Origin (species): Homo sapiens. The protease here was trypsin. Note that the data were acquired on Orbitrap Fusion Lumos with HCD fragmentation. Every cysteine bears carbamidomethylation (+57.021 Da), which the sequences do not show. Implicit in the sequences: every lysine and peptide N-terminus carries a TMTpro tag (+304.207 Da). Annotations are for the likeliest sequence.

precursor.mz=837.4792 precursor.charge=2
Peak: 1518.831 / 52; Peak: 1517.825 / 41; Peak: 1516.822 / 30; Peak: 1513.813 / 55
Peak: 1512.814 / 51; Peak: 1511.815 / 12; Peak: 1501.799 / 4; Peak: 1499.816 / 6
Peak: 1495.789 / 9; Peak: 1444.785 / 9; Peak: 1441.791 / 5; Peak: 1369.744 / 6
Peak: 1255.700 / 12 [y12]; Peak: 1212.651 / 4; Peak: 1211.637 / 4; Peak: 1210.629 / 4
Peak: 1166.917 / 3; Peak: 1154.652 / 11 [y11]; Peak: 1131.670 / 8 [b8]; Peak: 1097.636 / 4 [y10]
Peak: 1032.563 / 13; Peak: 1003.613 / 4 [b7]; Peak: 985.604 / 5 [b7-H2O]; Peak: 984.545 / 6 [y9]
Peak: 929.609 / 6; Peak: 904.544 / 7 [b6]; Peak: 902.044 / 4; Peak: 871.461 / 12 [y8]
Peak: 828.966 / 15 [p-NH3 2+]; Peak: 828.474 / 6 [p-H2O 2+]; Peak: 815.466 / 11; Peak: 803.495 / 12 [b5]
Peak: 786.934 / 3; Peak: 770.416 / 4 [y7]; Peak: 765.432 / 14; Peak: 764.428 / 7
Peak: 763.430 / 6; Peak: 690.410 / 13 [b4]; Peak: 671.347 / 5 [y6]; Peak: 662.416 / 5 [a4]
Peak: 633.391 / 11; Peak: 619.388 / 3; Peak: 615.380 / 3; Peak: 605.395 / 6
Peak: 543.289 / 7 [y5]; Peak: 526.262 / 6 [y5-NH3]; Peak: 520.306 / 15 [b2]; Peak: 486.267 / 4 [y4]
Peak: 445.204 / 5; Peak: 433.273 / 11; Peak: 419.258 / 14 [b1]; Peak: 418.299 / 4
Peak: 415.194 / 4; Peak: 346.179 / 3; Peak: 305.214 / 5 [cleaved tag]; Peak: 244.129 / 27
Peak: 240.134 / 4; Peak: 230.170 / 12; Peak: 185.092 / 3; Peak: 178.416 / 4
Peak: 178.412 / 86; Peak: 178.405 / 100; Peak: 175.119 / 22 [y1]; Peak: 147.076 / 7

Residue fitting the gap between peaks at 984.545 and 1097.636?
The difference is 113.091, which corresponds to leucine or isoleucine (L/I), residue mass 113.084.

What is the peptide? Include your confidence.
NTGLITVQGPVDR
Conf.: near certain, 99%
Also possible: none found